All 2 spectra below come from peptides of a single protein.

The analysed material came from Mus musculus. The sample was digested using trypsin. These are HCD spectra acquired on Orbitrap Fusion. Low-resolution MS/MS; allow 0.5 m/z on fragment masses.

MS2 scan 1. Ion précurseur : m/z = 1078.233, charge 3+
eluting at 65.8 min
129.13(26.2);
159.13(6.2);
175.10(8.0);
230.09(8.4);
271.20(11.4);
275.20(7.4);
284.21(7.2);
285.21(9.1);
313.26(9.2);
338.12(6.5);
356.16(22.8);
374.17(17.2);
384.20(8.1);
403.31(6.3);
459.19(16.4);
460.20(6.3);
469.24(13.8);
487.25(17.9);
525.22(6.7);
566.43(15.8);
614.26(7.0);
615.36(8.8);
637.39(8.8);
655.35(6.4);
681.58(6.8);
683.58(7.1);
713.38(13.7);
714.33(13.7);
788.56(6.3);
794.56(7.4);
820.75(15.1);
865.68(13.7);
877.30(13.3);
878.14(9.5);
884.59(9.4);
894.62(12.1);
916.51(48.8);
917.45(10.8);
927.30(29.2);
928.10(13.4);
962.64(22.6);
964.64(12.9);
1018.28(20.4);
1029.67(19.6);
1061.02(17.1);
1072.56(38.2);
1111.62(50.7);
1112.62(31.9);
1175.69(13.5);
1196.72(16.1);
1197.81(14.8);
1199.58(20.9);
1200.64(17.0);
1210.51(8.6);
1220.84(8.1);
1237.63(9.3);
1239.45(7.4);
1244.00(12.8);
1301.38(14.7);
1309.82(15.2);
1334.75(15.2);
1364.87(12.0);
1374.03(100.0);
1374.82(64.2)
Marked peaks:
  1374.03 y24^2+
  916.51 y24^3+
  1072.56 p-18^3+
  927.30 b18^2+
  129.13 y1-18
  356.16 b5-18
  962.64 b19^2+
  1199.58 b12
  1029.67 b29^3+
  487.25 b6
  374.17 b5
  1200.64 b12 M+1
  1196.72 y10
  566.43 y4
  1309.82 y11
  1197.81 y10 M+1
  469.24 b6-18
  714.33 b21^3+
  865.68 y7
  964.64 y8
  1244.00 y22^2+
  1364.87 y24-18^2+
  884.59 b9
  230.09 b3
  794.56 y6
  275.20 y2
  681.58 y5
  655.35 y11^2+
  403.31 y3
  159.13 b2
Possible peptides:
* SAASGIPYHSEVPVSLKEAICEVALDYKKK - very high

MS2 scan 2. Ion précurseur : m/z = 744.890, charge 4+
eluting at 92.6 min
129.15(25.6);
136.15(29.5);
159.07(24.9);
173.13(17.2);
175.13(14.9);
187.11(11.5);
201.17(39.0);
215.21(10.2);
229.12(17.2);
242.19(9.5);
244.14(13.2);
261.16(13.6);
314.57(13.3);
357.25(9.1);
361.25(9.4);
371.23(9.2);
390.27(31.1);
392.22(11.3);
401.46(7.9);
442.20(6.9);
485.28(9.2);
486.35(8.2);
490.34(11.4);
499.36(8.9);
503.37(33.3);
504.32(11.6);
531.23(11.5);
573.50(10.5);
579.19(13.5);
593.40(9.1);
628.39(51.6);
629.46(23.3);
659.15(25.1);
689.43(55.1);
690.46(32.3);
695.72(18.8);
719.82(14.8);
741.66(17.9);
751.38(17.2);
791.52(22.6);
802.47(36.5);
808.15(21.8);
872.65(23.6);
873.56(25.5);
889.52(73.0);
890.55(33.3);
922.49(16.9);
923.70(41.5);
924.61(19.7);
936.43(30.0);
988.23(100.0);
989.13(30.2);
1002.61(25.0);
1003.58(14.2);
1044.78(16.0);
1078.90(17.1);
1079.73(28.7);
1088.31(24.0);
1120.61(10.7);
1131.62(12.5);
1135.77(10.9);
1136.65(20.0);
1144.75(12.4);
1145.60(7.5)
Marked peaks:
  988.23 b16^2+
  889.52 y7
  689.43 y5
  923.70 b15^2+
  802.47 y6
  503.37 y4
  890.55 y7 M+1
  690.46 y5 M+1
  390.27 y3
  129.15 y1-18
  1002.61 y8
  159.07 imm. W
  1088.31 b18^2+
  808.15 b13^2+
  741.66 b12-18^2+
  1044.78 b17^2+
  1003.58 y8 M+1
  1131.62 y9
  1144.75 b19^2+
  504.32 y4 M+1
  1135.77 b19-18^2+
  242.19 b2
  485.28 y4-18
  357.25 b3
Possible peptides:
* LKDNRDLQKFLQDCQELSLWINEK - very high

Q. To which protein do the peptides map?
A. Spectrin beta chain, non-erythrocytic 1 (Sptbn1, Q62261).